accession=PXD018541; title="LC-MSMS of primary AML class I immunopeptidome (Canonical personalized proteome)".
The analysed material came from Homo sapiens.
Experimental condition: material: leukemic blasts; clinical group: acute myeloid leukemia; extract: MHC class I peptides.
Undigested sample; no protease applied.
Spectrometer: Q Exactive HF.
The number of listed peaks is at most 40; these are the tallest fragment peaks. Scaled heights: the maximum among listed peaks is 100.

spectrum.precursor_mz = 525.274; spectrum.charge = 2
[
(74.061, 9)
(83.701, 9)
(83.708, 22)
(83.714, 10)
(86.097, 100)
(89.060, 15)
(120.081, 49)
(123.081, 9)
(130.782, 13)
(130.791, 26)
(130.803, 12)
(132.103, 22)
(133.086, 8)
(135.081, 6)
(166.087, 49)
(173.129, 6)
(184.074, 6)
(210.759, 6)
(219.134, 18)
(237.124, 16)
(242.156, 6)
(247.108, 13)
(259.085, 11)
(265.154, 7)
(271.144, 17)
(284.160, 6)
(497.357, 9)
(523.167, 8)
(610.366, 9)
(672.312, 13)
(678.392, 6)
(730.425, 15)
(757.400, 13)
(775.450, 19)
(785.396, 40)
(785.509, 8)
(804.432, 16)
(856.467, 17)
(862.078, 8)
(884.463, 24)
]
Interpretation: [Gln->pyro-Glu]-QYPGRSLVF
Conf.: 0.99
Other contenders: -
Modified residues: cyclisation to pyroglutamate on the N-terminus; Molecular formula: C50H72N12O13; Share of listed intensity explained: 53%; Protein: ATP-dependent RNA helicase DDX24 (DDX24, Q9GZR7); Species: Homo sapiens; Precursor neutral mass: 1048.533 Da; Order not shown by the fragments: Q1-Y2, G4-S6
Assignments:
[
(74.061, 9) ?
(83.701, 9) ?
(83.708, 22) ?
(83.714, 10) ?
(86.097, 100) imm L/I
(89.060, 15) ?
(120.081, 49) imm F
(123.081, 9) ?
(130.782, 13) ?
(130.791, 26) ?
(130.803, 12) ?
(132.103, 22) ?
(133.086, 8) ?
(135.081, 6) ?
(166.087, 49) y1
(173.129, 6) ?
(184.074, 6) ?
(210.759, 6) ?
(219.134, 18) ?
(237.124, 16) ?
(242.156, 6) ?
(247.108, 13) a2
(259.085, 11) ?
(265.154, 7) y2
(271.144, 17) ?
(284.160, 6) ?
(497.357, 9) ?
(523.167, 8) ?
(610.366, 9) PGRSLV internal
(672.312, 13) b6
(678.392, 6) y6
(730.425, 15) ?
(757.400, 13) a7
(775.450, 19) y7
(785.396, 40) b7
(785.509, 8) ?
(804.432, 16) ?
(856.467, 17) a8
(862.078, 8) ?
(884.463, 24) b8
]